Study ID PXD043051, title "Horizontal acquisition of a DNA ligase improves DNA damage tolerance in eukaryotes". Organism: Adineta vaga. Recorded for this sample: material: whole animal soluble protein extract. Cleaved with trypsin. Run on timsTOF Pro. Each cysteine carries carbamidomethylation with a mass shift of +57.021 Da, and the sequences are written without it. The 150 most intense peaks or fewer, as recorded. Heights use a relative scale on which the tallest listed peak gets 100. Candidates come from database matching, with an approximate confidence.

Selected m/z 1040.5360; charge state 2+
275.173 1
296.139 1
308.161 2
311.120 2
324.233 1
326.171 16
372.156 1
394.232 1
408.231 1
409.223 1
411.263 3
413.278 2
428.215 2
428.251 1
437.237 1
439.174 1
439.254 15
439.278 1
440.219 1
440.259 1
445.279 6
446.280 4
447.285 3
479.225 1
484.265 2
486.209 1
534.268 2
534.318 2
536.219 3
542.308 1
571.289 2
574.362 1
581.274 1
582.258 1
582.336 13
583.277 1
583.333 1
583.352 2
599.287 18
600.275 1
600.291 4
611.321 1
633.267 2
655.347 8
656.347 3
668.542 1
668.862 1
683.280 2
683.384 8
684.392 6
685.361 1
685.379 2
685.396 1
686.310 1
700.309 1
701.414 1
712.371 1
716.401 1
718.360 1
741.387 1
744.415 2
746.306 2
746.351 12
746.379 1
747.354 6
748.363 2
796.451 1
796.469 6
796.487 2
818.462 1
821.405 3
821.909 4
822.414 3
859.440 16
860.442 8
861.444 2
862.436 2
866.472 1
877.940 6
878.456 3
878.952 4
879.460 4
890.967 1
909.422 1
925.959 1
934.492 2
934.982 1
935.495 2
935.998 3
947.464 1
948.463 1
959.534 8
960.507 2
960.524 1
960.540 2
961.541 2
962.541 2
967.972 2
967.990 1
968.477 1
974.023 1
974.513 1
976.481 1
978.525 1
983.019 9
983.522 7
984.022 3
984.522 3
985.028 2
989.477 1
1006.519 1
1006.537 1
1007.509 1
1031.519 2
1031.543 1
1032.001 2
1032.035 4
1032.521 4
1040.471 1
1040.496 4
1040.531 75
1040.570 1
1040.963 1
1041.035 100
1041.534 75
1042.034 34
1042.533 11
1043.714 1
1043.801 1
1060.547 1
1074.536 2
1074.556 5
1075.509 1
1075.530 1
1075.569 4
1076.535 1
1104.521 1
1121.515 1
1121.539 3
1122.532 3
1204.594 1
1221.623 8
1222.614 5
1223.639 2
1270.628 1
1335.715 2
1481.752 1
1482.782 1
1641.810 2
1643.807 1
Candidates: unidentified
Observed mass: 2079.057 Da